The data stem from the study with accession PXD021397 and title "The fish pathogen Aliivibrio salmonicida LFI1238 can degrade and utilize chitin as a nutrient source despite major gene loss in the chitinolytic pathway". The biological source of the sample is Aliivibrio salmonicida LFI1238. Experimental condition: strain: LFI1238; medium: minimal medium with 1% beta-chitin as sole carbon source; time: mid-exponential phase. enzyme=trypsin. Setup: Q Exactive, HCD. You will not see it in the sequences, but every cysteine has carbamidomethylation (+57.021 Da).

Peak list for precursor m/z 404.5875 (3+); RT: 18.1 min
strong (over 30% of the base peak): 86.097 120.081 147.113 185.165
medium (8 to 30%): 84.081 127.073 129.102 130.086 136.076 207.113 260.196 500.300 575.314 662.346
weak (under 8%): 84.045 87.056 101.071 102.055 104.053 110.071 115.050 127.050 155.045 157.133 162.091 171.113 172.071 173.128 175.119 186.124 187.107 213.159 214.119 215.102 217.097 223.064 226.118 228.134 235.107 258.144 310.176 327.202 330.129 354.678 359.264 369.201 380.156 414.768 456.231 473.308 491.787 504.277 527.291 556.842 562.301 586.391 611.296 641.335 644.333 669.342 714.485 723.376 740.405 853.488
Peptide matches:
* VLGNNKINVIK	high, 99%
Formula: C54H98N16O15 | Monoisotopic mass: 1210.7398 Da | Cleavages seen: 9 of 10 | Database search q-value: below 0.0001 | Protein: Glutathione reductase (gor, B6EP79) | Location: 102-112 | Neutral mass: 1210.741 Da | Order not fixed by the main ion series: G3-N4
Fragment assignments:
84.081 imm. K-NH3
86.097 imm. L/I
87.056 imm. N
129.102 y1-H2O
130.086 y1-NH3
147.113 y1
171.113 int. LG
172.071 int. GN
185.165 a2
186.124 int. NV-CO
213.159 b2
214.119 int. NV
228.134 int. IN
260.196 y2
327.202 int. INV
359.264 y3
414.768 y7++
473.308 y4
491.787 y9-NH3++
500.300 y9++
556.842 y10++
586.391 y5
714.485 y6
853.488 b8
Looks chimeric with: VDDVLNVSGHR (3+, m/z 404.21): y1 175.119, b2 215.102, b3 330.129, y3 369.201, y4 456.231, y6 669.342